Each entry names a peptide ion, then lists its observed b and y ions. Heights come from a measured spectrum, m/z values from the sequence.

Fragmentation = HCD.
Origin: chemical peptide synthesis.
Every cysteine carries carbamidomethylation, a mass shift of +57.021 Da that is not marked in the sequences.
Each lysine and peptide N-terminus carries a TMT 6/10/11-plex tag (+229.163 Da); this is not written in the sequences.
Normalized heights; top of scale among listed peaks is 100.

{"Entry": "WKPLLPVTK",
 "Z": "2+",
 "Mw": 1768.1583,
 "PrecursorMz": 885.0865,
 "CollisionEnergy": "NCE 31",
 "mz": [376.28, 416.25, 477.32, 548.87, 597.39, 646.93, 673.44, 677.47, 697.45, 773.51, 786.53, 899.61, 983.64, 996.67, 1096.73, 1292.85, 1353.92, 1393.90],
 "intensity": [26, 15, 26, 10, 3, 4, 75, 27, 5, 86, 14, 3, 16, 100, 58, 12, 11, 6],
 "ann": ["y1", "b1", "y2", "b5++", "b6++", "b7++", "y4", "y8++", "b8++", "b2", "y5", "y6", "b4", "y7", "b5", "b7", "y8", "b8"]}

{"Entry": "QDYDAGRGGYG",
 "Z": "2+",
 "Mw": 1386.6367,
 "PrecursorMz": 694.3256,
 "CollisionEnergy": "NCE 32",
 "mz": [239.10, 296.12, 353.15, 358.23, 473.26, 518.26, 546.77, 566.27, 575.28, 636.32, 637.31, 656.81, 751.35, 752.33, 822.38, 879.40, 915.40, 1030.42],
 "intensity": [9, 2, 2, 17, 49, 24, 4, 4, 5, 5, 100, 11, 79, 25, 8, 4, 27, 10],
 "ann": ["y2", "y3", "y4", "b1", "b2", "b7++", "b8++", "y6", "b9++", "b3", "y7", "b10++", "b4", "y8", "b5", "b6", "y9", "y10"]}

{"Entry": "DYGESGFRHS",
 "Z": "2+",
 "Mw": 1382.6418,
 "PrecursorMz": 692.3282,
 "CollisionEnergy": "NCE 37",
 "mz": [243.11, 345.20, 565.28, 571.28, 639.81, 690.33, 694.32, 781.36, 838.38, 876.40, 985.45, 1039.46],
 "intensity": [15, 43, 11, 100, 26, 17, 34, 14, 33, 12, 29, 51],
 "ann": ["y2", "b1", "b3", "b8++", "b9++", "y6", "b4", "b5", "b6", "y8", "b7", "y9"]}

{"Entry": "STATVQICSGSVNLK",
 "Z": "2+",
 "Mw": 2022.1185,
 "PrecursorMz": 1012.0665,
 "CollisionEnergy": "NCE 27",
 "mz": [317.20, 376.28, 418.25, 489.29, 489.36, 590.33, 603.40, 689.40, 702.47, 789.50, 817.46, 846.52, 930.55, 933.56, 1090.58, 1093.59, 1177.61, 1206.67, 1321.66, 1334.73, 1420.73, 1433.80, 1534.77, 1647.86],
 "intensity": [24, 87, 25, 33, 27, 65, 57, 100, 12, 12, 89, 27, 84, 42, 22, 86, 14, 39, 14, 53, 13, 15, 14, 7],
 "ann": ["b1", "y1", "b2", "b3", "y2", "b4", "y3", "b5", "y4", "y5", "b6", "y6", "b7", "y7", "b8", "y8", "b9", "y9", "b11", "y10", "b12", "y11", "b13", "b14"]}

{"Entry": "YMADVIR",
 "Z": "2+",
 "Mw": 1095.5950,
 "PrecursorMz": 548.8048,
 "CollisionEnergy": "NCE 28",
 "mz": [175.12, 288.20, 387.27, 393.23, 502.30, 524.27, 595.31, 704.38, 710.34, 809.41, 922.49],
 "intensity": [52, 3, 100, 10, 2, 5, 4, 9, 91, 35, 19],
 "ann": ["y1", "y2", "y3", "b1", "y4", "b2", "b3", "y6", "b4", "b5", "b6"]}

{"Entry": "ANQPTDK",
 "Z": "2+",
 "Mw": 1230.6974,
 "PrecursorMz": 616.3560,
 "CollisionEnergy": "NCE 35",
 "mz": [301.21, 345.21, 376.28, 415.25, 491.30, 543.31, 592.35, 689.40, 741.41, 817.46, 856.44, 931.50],
 "intensity": [31, 2, 82, 31, 11, 63, 5, 100, 5, 6, 52, 25],
 "ann": ["b1", "y4++", "y1", "b2", "y2", "b3", "y3", "y4", "b5", "y5", "b6", "y6"]}

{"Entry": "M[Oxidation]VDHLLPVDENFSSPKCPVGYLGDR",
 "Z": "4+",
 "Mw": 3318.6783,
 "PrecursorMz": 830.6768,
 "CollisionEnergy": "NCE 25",
 "mz": [175.12, 312.16, 364.68, 421.23, 477.77, 526.29, 575.83, 591.30, 633.34, 680.34, 697.86, 728.36, 745.90, 754.88, 789.39, 815.42, 827.09, 828.42, 832.93, 841.44, 871.93, 876.46, 906.47, 915.45, 954.53, 963.49, 963.98, 1028.01, 1085.53, 1135.06, 1183.59, 1240.13, 1296.67],
 "intensity": [4, 1, 25, 65, 75, 2, 5, 2, 6, 2, 4, 10, 7, 4, 52, 6, 6, 4, 10, 7, 1, 2, 6, 1, 28, 7, 6, 7, 14, 5, 100, 10, 1],
 "ann": ["y1", "y5++", "b4++", "b5++", "b6++", "b7++", "b8++", "b3", "b9++", "y6", "b10++", "b4", "y11++", "b11++", "y19+++", "b17+++", "y20+++", "b12++", "y13++", "b5", "b13++", "y8", "y14++", "b14++", "b6", "y15++", "b15++", "y16++", "y17++", "y18++", "y19++", "y20++", "y21++"]}

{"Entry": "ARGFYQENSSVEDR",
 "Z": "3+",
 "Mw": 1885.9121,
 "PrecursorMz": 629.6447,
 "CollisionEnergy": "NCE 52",
 "mz": [175.12, 229.16, 257.67, 290.15, 301.21, 331.20, 412.73, 419.19, 457.31, 476.76, 514.33, 518.26, 541.29, 598.31, 605.29, 661.40, 692.32, 806.36, 824.46, 952.52],
 "intensity": [100, 11, 4, 31, 14, 3, 7, 7, 4, 13, 2, 5, 10, 6, 5, 3, 5, 2, 4, 2],
 "ann": ["y1", "b2++", "b3++", "y2", "b1", "b4++", "b5++", "y3", "b2", "b6++", "b3", "y4", "b7++", "b8++", "y5", "b4", "y6", "y7", "b5", "b6"]}

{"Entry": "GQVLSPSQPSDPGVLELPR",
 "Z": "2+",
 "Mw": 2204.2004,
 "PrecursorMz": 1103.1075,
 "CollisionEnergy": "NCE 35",
 "mz": [175.12, 272.17, 287.19, 385.26, 415.25, 514.32, 627.40, 714.43, 880.53, 898.52, 1026.58, 1179.64, 1307.70, 1325.69, 1394.73, 1491.78, 1578.81, 1691.92],
 "intensity": [2, 5, 4, 7, 17, 20, 23, 22, 100, 3, 9, 6, 2, 13, 1, 9, 5, 3],
 "ann": ["y1", "y2", "b1", "y3", "b2", "b3", "b4", "b5", "y8", "b7", "b8", "y11", "y12", "b11", "y13", "y14", "y15", "b15"]}